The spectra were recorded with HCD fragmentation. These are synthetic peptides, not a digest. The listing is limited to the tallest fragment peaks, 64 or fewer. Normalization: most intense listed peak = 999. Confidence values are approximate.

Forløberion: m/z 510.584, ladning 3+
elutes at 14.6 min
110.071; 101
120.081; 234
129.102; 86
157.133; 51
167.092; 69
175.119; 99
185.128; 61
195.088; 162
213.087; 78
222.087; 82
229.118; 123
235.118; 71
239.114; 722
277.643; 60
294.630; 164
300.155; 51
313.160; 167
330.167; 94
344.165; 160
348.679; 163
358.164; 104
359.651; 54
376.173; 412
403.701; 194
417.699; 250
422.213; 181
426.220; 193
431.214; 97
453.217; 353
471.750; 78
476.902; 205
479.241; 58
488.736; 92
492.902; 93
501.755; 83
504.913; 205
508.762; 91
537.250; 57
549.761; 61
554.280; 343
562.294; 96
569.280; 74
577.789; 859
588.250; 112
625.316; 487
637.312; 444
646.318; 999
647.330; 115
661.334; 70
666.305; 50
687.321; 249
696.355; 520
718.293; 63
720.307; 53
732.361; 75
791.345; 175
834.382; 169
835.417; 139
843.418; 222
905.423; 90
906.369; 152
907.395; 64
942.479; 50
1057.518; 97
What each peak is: 175.119 is y1 +R, 426.220 is y3 +NH, 554.280 is y4 +Q, 277.643 is y4++, 625.316 is y5 +A, 313.160 is y5++, 696.355 is y6 +A, 348.679 is y6++, 843.418 is y7 +F, 422.213 is y7++, 942.479 is y8 +V, 471.750 is y8++, 1057.518 is y9 +D, 577.789 is y10++ +P, 646.318 is y11++ +H, 431.214 is y11+++, 476.902 is y12+++ +H, 239.114 is b2 +TH, 376.173 is b3 +H, 588.250 is b5 +PD, 294.630 is b5++, 687.321 is b6 +V, 344.165 is b6++, 834.382 is b7 +F, 417.699 is b7++, 905.423 is b8 +A, 453.217 is b8++, 488.736 is b9++ +A, 537.250 is y4-NH3, 569.280 is y10-NH3++, 637.312 is y11-H2O++, 358.164 is b3-H2O, 504.913 is parent-NH3+++, 213.087 is int(PD), 235.118 is int(HP), 110.071 is H immonium, 120.081 is F immonium
Best hit: THHPDVFAAQNHR (0.99)
Cleavages seen: 11 of 12
Observed mass: 1528.730 Da
Order not fixed by the main ion series: N11-H12